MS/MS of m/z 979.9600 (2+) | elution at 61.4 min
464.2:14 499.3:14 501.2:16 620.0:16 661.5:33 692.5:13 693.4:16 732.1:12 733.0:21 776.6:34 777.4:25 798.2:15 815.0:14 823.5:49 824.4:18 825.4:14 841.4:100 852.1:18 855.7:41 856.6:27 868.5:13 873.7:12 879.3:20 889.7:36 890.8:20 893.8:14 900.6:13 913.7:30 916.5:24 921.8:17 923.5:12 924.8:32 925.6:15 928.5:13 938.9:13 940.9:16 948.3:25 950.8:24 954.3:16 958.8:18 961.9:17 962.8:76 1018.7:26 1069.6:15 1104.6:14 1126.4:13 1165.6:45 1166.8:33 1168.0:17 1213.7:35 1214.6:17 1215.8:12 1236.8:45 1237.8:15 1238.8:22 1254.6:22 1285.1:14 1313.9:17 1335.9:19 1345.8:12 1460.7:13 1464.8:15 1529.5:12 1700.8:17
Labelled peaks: 661.5 [y5], 733.0 [y12²⁺], 776.6 [y6], 841.4 [y14²⁺], 889.7 [y7], 890.8 [y7 13C], 913.7 [y15-H2O²⁺], 923.5 [b8-NH3], 1018.7 [y8], 1069.6 [b9], 1165.6 [y9 or b10-NH3], 1236.8 [y10], 1237.8 [y10 13C], 1335.9 [y11], 1464.8 [y12]
Candidate peptides: {"NYSEEVAFEIDQETKR picked at isotope +1": "90%"}
Modifications: none; Observed mass: 1957.905 Da (M+1 peak); Order not fixed by the main ion series: N1-Y2, S3-E4, A7-F8, Q12-R16

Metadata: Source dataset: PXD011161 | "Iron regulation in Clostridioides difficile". Species: Clostridioides difficile 050-P50-2011. Experimental condition: material: cells (cytoplasmic proteome); genotype: wild type; treatment: high iron; dose: 15 µM iron; time: exponential growth phase; medium: Clostridium difficile minimal medium (CDMM). Protease used: trypsin. Instrument = LTQ Orbitrap Elite; fragmentation = CID. Fragments were measured at unit resolution, so match them within 0.5 m/z.